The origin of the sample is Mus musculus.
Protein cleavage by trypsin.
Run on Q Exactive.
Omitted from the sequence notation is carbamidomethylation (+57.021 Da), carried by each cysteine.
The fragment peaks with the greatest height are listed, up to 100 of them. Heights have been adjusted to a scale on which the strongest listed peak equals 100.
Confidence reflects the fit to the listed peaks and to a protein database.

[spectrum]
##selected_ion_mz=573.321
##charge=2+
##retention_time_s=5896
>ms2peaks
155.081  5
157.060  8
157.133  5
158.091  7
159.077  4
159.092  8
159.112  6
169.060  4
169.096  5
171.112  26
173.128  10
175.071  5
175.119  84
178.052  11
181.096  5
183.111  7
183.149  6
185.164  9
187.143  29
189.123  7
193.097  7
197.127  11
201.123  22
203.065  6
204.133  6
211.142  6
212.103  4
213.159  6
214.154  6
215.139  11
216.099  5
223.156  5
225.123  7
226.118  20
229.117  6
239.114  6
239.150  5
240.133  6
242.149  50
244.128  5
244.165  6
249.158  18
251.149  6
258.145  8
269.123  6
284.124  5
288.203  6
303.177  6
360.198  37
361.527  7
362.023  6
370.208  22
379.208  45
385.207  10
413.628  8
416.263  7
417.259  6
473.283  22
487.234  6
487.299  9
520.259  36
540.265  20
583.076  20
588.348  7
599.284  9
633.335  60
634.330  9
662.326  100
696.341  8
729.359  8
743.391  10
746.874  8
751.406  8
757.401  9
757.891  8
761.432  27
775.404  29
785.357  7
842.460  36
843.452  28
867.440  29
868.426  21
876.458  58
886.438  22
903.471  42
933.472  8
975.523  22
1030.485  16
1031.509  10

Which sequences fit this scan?
GLVDKIMVDR (almost certain)

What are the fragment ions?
[(158.091, "y1-NH3"), (171.112, "b2"), (175.119, "y1"), (370.208, "b7-H2O++"), (385.207, "b4"), (520.259, "y4"), (633.335, "y5"), (761.432, "y6"), (876.458, "y7"), (975.523, "y8")]

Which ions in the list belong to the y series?
y1, y4, y5, y6, y7 and y8.

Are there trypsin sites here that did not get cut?
1 found, after K5.

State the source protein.
Plectin (Plec, Q9QXS1), residues 4483 to 4492.